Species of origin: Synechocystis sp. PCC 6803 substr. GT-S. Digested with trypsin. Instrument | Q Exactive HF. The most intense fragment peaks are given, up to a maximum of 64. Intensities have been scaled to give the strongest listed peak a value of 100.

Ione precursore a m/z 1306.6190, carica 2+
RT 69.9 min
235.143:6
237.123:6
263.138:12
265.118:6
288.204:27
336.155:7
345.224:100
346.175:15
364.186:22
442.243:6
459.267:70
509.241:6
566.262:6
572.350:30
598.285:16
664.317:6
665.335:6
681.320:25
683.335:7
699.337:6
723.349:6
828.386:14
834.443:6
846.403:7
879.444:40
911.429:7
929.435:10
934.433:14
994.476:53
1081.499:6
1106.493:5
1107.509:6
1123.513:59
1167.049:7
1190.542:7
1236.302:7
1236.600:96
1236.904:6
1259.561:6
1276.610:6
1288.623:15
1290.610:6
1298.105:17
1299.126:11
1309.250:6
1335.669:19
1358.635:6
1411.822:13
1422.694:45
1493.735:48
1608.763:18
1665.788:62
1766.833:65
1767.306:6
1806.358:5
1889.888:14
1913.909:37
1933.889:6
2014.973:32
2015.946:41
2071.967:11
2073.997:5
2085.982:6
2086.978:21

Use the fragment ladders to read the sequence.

Charge 2+ and m/z 1306.6190 put the neutral mass of the precursor at 2611.223 Da.

y fragments, read from the C-terminus, starting with one water and one proton (19.018):
y2 288.204: +269.186 = a gap that could be L/I + R
y3 345.224: +57.020 = G
y4 459.267: +114.043 = N
y5 572.350: +113.083 = L/I
y6 723.349: +150.999 = C(+47.98)
y7 879.444: +156.095 = R
y8 994.476: +115.032 = D
y9 1123.513: +129.037 = E
y10 1236.600: +113.087 = L/I
y11 1335.669: +99.069 = V
y12 1422.694: +87.025 = S
y13 1493.735: +71.041 = A
y14 1608.763: +115.028 = D
y15 1665.788: +57.025 = G
y16 1766.833: +101.045 = T
y17 1913.909: +147.076 = F
y19 2085.982: +172.073 = a gap that could be A + T
Last y ion to MH+: 526.25 = a gap, not read here

We read the b series from the N-terminus, starting from a proton (1.007):
b2 263.138: +262.131 = a gap that could be V + Y
b3 364.186: +101.048 = T
b5 598.285: +234.099 = a gap that could be A + Y, or F + S, or H + P
b6 699.337: +101.052 = T
b7 846.403: +147.066 = F
b? 1190.542: +344.139 = a gap, not read here
b? 1889.888: +699.346 = a gap, not read here

The complement of y 2085.982 lies 163.07 from b 364.186: Y
The complement of y 2085.982 lies 71.03 from b 598.285: A

These singly charged ions give only part of the sequence: [gap 262.131]TYATFTGDASVLEDRC[+47.9847]LNG[gap 269.186]. I and L are not distinguished.

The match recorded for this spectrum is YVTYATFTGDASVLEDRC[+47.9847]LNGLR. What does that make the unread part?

Gap 262.131 -> YV (262.132)
Gap 269.186 -> LR (269.185)
Peptide mass: 2611.222 Da (calculated).

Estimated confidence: strong
Ions assigned: a2 (235.143), internal TY-CO (237.123), b2 (263.138), internal TY (265.118), y2 (288.204), internal TYA (336.155), y3 (345.224), b3-H2O (346.175), b3 (364.186), y4-NH3 (442.243), y4 (459.267), b4-H2O (509.241), y5 (572.350), b5 (598.285), b6-H2O (681.320), b6 (699.337), y6 (723.349), b7-H2O (828.386), b7 (846.403), y7 (879.444), b8-H2O (929.435), y8 (994.476), y9-NH3 (1106.493), y9 (1123.513), y21-NH3++ (1167.049), b11 (1190.542), y10 (1236.600), b12-H2O (1259.561), parent-NH3++ (1298.105), y11 (1335.669), b13-H2O (1358.635), y12 (1422.694), y13 (1493.735), y14 (1608.763), y15 (1665.788), y16 (1766.833), b17 (1889.888), y17 (1913.909), y19 (2085.982)